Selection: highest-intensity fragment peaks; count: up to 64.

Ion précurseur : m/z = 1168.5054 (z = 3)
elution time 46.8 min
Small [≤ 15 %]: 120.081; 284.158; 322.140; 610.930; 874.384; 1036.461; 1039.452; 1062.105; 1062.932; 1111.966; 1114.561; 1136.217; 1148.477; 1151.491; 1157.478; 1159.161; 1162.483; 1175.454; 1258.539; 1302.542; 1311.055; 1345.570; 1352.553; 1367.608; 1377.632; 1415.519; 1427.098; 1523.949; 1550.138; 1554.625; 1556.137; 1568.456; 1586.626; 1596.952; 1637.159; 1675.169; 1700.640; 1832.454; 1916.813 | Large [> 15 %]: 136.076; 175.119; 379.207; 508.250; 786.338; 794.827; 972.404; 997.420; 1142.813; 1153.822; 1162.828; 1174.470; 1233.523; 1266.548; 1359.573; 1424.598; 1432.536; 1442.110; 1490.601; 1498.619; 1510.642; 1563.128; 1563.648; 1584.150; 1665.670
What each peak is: y1 (175.12) | y3 (379.21) | y4 (508.25) | y6 (786.34) | y8 (972.40) | y10 (1174.47) | y12 (1432.54) | y13 2+ (794.83) | y16 2+ (997.42) | y21 2+ (1311.06) | b3 (322.14) | b10 (1039.45) | b14 (1510.64) | b18 2+ (1036.46) | b22 2+ (1266.55) | b24 2+ (1359.57) | b26 2+ (1498.62) | b27 2+ (1563.13) | y12-NH3 (1415.52) | y14-NH3 (1700.64) | y21-NH3 2+ (1302.54) | b27-NH3 2+ (1554.63) | p-H2O 3+ (1162.48) | p-NH3 3+ (1162.83) | imm. F (120.08) | imm. Y (136.08)
Putative peptide: TGYGGGFNERENVEYIEREESDGEYDEFGR - 90%
Modified residues: none
Calculated mass: 3502.4822 Da
Matched intensity: 60%
Source protein: Zinc finger Ran-binding domain-containing protein 2 (ZRANB2, O95218)
Protein positions: 100-129
Species: Homo sapiens
Measured neutral mass: 3502.494 Da
Order taken from the database: T1-Y3, G4-E9, E11-E14, Y15-E17, S21-D22, G23-E24, Y25-D26, F28-G29

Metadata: The sample was taken from Homo sapiens. Recorded for this sample: clinical group: histologically normal; time: fetal; material: testis; extract: basic reversed-phase peptide fractionation; method: basic reversed-phase fractionation, LTQ Orbitrap Elite; fraction: 06. Protease for the digest: trypsin. The fragmentation method was HCD.